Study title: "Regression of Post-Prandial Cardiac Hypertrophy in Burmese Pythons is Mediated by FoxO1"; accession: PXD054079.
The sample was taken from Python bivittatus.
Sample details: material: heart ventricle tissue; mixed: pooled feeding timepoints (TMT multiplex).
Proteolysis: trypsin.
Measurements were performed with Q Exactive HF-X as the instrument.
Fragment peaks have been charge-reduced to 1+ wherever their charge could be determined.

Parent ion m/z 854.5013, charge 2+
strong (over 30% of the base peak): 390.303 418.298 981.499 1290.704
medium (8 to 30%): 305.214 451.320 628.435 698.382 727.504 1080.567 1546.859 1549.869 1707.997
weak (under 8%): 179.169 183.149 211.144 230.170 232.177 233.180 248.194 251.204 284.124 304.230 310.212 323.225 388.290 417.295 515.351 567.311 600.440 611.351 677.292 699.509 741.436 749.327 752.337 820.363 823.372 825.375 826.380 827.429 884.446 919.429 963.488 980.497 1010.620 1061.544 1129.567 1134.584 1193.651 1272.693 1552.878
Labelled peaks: 451.320 [y1]; 611.351 [y2]; 698.382 [y3]; 827.429 [y4]; 884.446 [y5]; 981.499 [y6]; 1080.567 [y7]; 1193.651 [y8]; 1290.704 [y9]; 418.298 [b1]; 515.351 [b2]; 628.435 [b3]; 727.504 [b4]; 1010.620 [b7]; 963.488 [y6-H2O]; 1272.693 [y9-H2O]; 390.303 [a1]; 600.440 [a3]; 699.509 [a4]; 1707.997 [prec]; 183.149 [PI-CO internal]; 211.144 [PI internal]; 284.124 [PGE internal]; 310.212 [PIV internal]; 305.214 [tag ion]
Possible sequences:
1. [TMTpro]-LPIVPGESC[Carbamidomethyl]K[TMTpro] | 0.99
Mods: a TMTpro tag on the N-terminus, carbamidomethylation on C9 and a TMTpro tag on K10; Formula: C64[13C]14H132N14[15N]4O21S; Calculated monoisotopic mass: 1706.9886 Da; Error: -0.3 ppm; Share of listed intensity explained: 84%; Cleavages seen: 9 of 9; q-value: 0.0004; Protein: Protein AMBP (LOC103065395, A0A9F2KWM5); Position in protein: 283-292; Taxon: Python bivittatus